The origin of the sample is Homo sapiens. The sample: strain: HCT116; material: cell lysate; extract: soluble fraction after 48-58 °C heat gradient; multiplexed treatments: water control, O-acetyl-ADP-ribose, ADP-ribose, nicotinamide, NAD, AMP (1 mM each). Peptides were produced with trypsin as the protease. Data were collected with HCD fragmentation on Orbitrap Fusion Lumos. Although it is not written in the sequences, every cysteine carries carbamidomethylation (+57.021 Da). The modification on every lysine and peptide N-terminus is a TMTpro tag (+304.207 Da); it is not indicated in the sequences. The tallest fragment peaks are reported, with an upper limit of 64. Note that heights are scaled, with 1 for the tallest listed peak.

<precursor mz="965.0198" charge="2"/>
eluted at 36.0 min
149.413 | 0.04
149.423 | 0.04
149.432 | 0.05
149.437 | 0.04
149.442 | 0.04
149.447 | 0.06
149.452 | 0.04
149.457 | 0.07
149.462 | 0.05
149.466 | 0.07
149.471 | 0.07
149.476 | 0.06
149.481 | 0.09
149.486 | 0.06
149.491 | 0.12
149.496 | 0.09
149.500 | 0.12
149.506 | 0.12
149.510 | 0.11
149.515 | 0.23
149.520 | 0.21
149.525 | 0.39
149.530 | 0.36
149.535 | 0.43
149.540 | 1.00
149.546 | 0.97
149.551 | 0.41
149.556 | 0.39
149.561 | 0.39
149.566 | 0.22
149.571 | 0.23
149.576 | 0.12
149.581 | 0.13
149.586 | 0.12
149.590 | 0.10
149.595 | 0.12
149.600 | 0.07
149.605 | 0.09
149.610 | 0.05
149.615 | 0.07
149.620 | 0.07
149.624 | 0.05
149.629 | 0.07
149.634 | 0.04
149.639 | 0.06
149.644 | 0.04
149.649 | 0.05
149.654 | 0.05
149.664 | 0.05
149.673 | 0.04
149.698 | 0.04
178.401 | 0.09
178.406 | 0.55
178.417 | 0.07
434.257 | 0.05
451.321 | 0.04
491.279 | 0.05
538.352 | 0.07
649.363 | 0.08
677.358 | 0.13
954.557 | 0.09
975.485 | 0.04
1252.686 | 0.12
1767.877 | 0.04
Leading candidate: EGWPNSPYGVSK
Probability: 90%
PTMs: only the fixed ones | Elemental formula: C76[13C]14H135N17[15N]4O25 | Monoisotopic mass: 1928.0289 Da | Error: -2.0 ppm | Bonds covered: 6 of 11 | From protein: Carbonyl reductase [NADPH] 3 (CBR3, O75828) | Neutral mass: 1928.025 Da | Residues the ladder does not order: P4-S6, P7-V10
Peak identities: 677.358 [b3] | 1252.686 [y9] | 954.557 [y6] | 649.363 [a3] | 538.352 [y2] | 491.279 [b2] | 434.257 [b1] | 451.321 [y1] | 975.485 [b6]